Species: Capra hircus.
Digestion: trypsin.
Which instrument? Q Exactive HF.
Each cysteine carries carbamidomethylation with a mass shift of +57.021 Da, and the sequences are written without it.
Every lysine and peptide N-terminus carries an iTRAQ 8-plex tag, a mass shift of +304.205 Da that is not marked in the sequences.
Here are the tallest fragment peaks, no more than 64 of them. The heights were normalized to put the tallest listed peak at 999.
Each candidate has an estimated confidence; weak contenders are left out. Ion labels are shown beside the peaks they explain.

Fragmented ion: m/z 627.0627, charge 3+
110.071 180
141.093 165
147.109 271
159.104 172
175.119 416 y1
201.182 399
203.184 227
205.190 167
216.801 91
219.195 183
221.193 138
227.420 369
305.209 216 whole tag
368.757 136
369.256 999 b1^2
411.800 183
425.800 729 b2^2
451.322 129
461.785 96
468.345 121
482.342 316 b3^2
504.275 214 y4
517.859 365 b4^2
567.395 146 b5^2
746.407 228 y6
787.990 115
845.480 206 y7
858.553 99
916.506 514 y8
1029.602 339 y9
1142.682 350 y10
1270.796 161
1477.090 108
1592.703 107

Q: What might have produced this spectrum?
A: KLIAVLESIER [0.99]

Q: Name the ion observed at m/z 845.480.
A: The ion at m/z 845.480 is y7, corresponding to the last 7 residues (VLESIER), charge 1+.